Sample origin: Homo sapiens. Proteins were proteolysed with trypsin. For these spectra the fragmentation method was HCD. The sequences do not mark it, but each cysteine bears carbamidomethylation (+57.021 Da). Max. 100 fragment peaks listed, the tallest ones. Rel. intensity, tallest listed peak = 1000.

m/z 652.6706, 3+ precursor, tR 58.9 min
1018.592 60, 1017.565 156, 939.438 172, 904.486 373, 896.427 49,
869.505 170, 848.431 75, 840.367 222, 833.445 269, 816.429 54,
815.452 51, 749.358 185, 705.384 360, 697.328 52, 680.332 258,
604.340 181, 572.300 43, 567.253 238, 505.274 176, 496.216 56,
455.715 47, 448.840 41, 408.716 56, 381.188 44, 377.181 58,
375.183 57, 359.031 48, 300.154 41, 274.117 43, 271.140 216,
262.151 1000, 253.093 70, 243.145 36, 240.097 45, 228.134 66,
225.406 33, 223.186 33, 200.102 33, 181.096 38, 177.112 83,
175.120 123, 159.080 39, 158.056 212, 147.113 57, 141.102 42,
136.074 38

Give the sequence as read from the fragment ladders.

The precursor ion at m/z 652.6706 carries charge 3+, so its neutral mass is 1954.990 Da.

y ions read from the C-terminal end; the starting point is water plus a proton (19.018):
y1 175.120: +156.102 = R
y2 262.151: +87.031 = S
y3 377.181: +115.030 = D
y4 505.274: +128.093 = K
y5 604.340: +99.066 = V
y6 705.384: +101.044 = T
y7 833.445: +128.061 = Q
y8 904.486: +71.041 = A
y9 1017.565: +113.079 = L/I
From the last y ion to the whole peptide (MH+): 938.43 = unidentified residues

b ladder from the N-terminus, baseline proton = 1.007:
b 381.188: +380.181 = unidentified residues
b 496.216: +115.028 = D
b 567.253: +71.037 = A
b 680.332: +113.079 = L/I
b 840.367: +160.035 = C(+57.02)
b 939.438: +99.071 = V

What the steps support is [380.181]DALCVLAQTVKDSR; they leave the rest open. Mass does not tell L from I, so L stands for either.

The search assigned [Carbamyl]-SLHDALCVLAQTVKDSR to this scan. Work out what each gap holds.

Gap 380.181 -> [Carbamyl]-SLH (380.181)
Whole peptide: calculated 1954.989 Da, measured 1954.990.

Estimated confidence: firm, 99%
Marked peaks: 175.120 -> y1, 262.151 -> y2, 377.181 -> y3, 505.274 -> y4, 604.340 -> y5, 705.384 -> y6, 833.445 -> y7, 904.486 -> y8, 1017.565 -> y9, 381.188 -> b3, 496.216 -> b4, 567.253 -> b5, 680.332 -> b6, 840.367 -> b7, 939.438 -> b8, 816.429 -> y7-NH3, 408.716 -> y7-NH3^2, 848.431 -> y15-NH3^2, 200.102 -> AQ internal, 253.093 -> HD internal, 300.154 -> DAL internal